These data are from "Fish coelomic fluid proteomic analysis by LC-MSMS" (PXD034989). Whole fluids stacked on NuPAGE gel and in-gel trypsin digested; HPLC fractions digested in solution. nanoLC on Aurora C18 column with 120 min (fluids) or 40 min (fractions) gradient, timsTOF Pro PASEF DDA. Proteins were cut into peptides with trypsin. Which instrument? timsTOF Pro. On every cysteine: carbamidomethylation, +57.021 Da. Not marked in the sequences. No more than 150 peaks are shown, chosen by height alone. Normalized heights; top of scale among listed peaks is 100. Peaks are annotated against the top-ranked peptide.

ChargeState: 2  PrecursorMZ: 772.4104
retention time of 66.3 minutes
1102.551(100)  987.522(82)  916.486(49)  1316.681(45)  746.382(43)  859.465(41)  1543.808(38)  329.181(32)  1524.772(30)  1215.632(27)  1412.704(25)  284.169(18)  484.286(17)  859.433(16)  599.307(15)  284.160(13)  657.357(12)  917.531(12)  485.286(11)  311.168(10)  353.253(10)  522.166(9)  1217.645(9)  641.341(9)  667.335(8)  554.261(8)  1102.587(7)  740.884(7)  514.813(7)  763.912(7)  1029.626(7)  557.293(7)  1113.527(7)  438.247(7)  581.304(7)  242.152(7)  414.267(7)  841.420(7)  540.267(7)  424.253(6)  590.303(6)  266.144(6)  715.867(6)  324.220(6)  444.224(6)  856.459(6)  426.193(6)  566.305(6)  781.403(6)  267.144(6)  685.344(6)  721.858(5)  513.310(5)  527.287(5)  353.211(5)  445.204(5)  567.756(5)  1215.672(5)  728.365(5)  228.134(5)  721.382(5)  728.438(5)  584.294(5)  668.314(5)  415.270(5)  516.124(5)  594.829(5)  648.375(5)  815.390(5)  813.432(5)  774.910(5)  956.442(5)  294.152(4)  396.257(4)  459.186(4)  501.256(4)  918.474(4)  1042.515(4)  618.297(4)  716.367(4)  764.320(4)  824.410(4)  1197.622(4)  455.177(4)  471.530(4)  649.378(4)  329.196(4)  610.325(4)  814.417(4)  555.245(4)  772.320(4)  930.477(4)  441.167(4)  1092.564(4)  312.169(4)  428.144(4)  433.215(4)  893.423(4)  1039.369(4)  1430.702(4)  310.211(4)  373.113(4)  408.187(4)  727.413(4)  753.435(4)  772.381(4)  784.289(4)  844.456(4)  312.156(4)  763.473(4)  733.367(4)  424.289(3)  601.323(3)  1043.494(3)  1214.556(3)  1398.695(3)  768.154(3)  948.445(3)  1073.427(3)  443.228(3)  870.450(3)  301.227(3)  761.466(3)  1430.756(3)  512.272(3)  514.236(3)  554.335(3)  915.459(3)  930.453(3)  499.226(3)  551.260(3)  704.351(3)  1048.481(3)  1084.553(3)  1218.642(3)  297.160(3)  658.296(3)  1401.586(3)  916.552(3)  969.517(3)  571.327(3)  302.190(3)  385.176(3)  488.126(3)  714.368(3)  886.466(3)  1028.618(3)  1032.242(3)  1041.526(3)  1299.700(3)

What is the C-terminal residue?
Lysine, written K.

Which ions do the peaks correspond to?
284.169 is y2+, 484.286 is y4+, 599.307 is y5+, 746.382 is y6+, 859.465 is y7+, 916.486 is y8+, 987.522 is y9+, 1102.551 is y10+, 1215.632 is y11+, 1316.681 is y12+, 715.867 is y13++, 228.134 is b2+, 329.181 is b3+, 557.293 is b5+, 685.344 is b7+, 267.144 is y2-NH3+, 581.304 is y5-H2O+, 728.365 is y6-H2O+, 969.517 is y9-H2O+, 1197.622 is y11-H2O+, 1412.704 is y13-H2O+, 311.168 is b3-H2O+, 312.156 is b3-NH3+, 424.253 is b4-H2O+, 540.267 is b5-NH3+, 667.335 is b7-H2O+, 781.403 is b8-NH3+, 1042.515 is b10-H2O+, 1043.494 is b10-NH3+, 657.357 is a7+, 1543.808 is prec+, 312.169 is b3-H2O+ 13C, 485.286 is y4+ 13C, 716.367 is y13++ 13C

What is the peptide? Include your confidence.
INTLDAGIFDSLHK
Match confidence: high

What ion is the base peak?
What appears at m/z 1102.551 is y10+, namely the last 10 residues (DAGIFDSLHK), charge 1+.

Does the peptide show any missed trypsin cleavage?
No, none.

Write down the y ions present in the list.
y2, y4, y5, y6, y7, y8, y9, y10, y11, y12 and y13.